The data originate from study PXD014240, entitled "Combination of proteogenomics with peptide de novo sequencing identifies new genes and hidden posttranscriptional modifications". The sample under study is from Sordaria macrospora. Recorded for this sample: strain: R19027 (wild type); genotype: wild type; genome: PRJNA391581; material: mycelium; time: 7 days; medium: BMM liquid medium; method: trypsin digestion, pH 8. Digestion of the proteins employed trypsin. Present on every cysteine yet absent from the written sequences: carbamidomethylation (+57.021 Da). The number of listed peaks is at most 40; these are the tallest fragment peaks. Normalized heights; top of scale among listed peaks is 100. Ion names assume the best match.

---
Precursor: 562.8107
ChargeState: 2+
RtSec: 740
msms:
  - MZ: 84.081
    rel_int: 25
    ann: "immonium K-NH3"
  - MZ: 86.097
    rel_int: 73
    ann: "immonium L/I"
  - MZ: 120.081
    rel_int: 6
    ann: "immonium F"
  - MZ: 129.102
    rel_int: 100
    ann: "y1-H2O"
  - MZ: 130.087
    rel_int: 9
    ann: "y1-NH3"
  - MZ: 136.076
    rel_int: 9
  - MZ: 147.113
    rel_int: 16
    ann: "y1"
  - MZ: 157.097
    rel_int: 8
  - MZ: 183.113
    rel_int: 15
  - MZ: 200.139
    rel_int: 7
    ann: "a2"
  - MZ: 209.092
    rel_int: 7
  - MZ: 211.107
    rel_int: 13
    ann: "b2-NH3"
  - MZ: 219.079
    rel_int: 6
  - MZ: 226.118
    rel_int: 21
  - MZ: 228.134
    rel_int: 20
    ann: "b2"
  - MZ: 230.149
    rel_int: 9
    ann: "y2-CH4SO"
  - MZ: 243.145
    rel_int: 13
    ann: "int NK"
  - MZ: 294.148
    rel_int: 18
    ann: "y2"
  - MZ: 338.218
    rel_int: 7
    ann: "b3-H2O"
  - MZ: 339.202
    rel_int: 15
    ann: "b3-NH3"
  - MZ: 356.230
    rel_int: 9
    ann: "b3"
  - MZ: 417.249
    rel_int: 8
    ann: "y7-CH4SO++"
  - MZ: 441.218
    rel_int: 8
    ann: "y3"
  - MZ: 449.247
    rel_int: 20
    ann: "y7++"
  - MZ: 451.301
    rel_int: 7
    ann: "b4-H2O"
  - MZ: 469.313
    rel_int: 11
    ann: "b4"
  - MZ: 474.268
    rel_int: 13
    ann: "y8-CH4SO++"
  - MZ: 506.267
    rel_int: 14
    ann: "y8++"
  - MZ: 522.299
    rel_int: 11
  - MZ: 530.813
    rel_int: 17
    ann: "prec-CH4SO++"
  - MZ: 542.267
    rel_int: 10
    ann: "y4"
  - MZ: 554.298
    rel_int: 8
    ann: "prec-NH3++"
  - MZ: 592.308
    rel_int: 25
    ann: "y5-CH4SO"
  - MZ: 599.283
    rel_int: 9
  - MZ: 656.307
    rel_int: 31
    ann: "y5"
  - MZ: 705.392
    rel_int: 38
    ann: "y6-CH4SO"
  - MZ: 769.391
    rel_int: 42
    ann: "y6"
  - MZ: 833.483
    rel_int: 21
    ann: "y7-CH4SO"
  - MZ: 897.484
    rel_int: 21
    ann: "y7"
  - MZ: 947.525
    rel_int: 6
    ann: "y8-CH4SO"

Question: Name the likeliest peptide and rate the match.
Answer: LNKLNTFM[Oxidation]K, 99%